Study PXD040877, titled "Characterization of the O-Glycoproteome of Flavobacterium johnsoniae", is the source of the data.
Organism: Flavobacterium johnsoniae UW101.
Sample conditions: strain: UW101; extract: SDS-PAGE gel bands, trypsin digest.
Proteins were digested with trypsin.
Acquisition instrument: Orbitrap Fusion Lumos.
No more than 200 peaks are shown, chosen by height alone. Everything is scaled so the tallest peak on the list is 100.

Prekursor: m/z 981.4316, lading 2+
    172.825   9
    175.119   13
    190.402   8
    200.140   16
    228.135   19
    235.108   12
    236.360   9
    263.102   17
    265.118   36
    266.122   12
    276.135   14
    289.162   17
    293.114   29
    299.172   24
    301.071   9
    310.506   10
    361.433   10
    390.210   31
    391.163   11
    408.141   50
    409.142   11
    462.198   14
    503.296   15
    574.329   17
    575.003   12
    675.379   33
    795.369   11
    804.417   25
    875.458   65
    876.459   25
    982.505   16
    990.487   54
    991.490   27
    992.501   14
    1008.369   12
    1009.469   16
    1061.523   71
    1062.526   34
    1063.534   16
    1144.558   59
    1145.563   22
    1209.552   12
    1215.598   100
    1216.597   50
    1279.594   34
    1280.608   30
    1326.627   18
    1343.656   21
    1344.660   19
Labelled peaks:
ion	m/z
y(1)	175.119
y(2)	289.162
y(3)	390.210
y(4)	503.296
y(5)	574.329
y(6)	675.379
y(7)	804.417
y(8)	875.458
y(9)	990.487
y(10)	1061.523
y(12)	1279.594
b(2)	293.114
b(3)	408.141
y(11)-CH4SO	1144.558
y(12)-CH4SO	1215.598
y(13)-CH4SO	1343.656
a(2)	265.118
internal-DF-CO	235.108
internal-DF	263.102
internal-FQ	276.135
internal-DFQ	391.163
internal-DFQA	462.198
a(2)+i	266.122
b(3)+i	409.142
y(8)+i	876.459
y(9)+i	991.490
y(9)+2i	992.501
y(10)+i	1062.526
y(10)+2i	1063.534
y(11)-CH4SO+i	1145.563
y(12)-CH4SO+i	1216.597
y(12)+i	1280.608
y(13)-CH4SO+i	1344.660
Ranked matches:
#1 YEDFQAM[+15.9949]ADAETALTNR (prob. 99%)
Mods: oxidation on M7; Chemical formula: C82H124N22O32S; Share of listed intensity explained: 82%; Cleavages seen: 13 of 16; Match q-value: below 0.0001; Protein's organism: Flavobacterium johnsoniae; Neutral mass: 1960.849 Da